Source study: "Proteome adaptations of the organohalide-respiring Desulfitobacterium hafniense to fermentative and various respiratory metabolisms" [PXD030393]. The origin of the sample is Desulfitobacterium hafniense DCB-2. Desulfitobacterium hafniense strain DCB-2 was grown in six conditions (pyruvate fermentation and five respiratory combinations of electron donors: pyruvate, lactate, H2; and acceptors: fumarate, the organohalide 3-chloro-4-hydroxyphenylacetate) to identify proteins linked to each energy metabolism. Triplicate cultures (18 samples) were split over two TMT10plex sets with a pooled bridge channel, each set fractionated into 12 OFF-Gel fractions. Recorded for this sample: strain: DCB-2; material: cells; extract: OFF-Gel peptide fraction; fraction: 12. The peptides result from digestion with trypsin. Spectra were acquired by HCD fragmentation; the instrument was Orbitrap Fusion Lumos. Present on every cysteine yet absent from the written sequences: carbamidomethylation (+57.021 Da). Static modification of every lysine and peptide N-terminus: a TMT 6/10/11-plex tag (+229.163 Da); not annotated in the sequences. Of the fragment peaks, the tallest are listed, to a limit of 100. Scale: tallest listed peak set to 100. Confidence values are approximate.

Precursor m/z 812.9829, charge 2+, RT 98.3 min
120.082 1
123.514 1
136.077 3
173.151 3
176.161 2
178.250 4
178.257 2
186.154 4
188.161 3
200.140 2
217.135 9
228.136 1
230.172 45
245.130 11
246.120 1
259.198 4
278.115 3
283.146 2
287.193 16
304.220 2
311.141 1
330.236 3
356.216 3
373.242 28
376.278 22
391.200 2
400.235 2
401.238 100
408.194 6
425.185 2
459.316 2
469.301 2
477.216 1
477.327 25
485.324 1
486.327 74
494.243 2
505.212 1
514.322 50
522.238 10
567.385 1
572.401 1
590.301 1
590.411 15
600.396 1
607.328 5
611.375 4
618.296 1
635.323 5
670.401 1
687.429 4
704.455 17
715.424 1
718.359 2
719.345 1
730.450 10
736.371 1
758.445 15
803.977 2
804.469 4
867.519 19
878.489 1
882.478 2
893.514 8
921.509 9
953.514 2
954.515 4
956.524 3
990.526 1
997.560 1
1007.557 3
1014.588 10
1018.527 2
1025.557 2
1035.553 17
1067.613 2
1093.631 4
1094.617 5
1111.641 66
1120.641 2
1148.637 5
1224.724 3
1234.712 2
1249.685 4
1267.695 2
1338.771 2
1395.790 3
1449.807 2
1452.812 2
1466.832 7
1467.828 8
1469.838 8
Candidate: GNIPFYNLTK
Conf.: 99%
Formula: C71[13C]8H123N15[15N]2O19
Error: +7.5 ppm
Share of listed intensity explained: 86%
Cleavages seen: 9 of 9
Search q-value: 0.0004
Protein's organism: Desulfitobacterium hafniense
Stretches of unproven order: none
Fragment assignments: {"401.238": "b(2)+", "486.327": "a(3)+", "1111.641": "y(7)+", "514.322": "b(3)+", "230.172": "intact tag", "373.242": "a(2)+", "477.327": "y(2)+", "376.278": "y(1)+", "867.519": "y(5)+", "704.455": "y(4)+", "1035.553": "b(7)+", "287.193": "b(1)+", "758.445": "b(5)+", "590.411": "y(3)+", "245.130": "internal-PF", "522.238": "internal-PFYN", "1014.588": "y(6)+", "730.450": "a(5)+", "217.135": "internal-PF-CO", "921.509": "b(6)+", "893.514": "a(6)+", "408.194": "internal-PFY", "1094.617": "y(7)-NH3+", "635.323": "internal-PFYNL", "1148.637": "b(8)+", "804.469": "precursor-NH3++", "1093.631": "y(7)-H2O+", "611.375": "b(4)+", "259.198": "a(1)+", "687.429": "y(4)-NH3+", "1249.685": "b(9)+", "136.077": "imm. Y", "278.115": "internal-YN", "1007.557": "a(7)+", "1224.724": "y(8)+", "1120.641": "a(8)+", "425.185": "internal-FYN", "200.140": "internal-NI-CO", "803.977": "precursor-H2O++", "1338.771": "y(9)+", "459.316": "y(2)-H2O+", "283.146": "internal-FY-CO", "1018.527": "b(7)-NH3+", "391.200": "internal-YNL", "228.136": "internal-NI", "736.371": "internal-PFYNLT", "120.082": "imm. F", "311.141": "internal-FY", "572.401": "y(3)-H2O+", "997.560": "y(6)-NH3+"}